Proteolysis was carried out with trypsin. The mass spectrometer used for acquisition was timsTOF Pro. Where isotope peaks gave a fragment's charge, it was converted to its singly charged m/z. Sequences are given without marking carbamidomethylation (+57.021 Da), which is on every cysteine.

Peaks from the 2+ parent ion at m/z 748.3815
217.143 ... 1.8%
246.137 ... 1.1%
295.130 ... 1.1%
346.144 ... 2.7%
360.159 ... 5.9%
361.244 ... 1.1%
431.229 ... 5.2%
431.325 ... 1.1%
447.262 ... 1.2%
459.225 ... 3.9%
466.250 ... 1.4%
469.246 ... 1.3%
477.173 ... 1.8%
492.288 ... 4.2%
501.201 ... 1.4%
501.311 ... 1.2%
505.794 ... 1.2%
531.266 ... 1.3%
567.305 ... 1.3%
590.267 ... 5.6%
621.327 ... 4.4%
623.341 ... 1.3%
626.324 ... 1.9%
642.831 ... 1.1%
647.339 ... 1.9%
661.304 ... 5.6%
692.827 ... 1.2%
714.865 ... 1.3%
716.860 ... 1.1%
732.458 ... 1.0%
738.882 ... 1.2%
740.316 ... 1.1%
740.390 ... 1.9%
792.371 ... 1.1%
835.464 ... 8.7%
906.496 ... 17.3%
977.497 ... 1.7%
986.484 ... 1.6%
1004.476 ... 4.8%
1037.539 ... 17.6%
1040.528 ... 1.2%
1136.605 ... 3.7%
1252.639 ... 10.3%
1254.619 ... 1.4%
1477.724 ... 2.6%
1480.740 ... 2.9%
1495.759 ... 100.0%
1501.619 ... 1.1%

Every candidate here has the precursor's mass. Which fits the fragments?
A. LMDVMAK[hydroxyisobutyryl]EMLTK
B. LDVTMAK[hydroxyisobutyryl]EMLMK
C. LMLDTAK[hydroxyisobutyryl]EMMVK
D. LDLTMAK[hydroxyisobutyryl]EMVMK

Pick A, LMDVMAK[hydroxyisobutyryl]EMLTK. Looking at matched b and y ions, we get 13 for A, 0 for B, 1 for C and 0 for D.

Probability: 90%
Identified fragments: 346.144 = MDV internal, 360.159 = b3+, 361.244 = y3+, 431.229 = a4+, 459.225 = b4+, 492.288 = y4+, 590.267 = b5+, 621.327 = y5+, 626.324 = y10++, 661.304 = b6+, 835.464 = y6+, 906.496 = y7+, 1004.476 = b8+, 1037.539 = y8+, 1136.605 = y9+, 1495.759 = parent+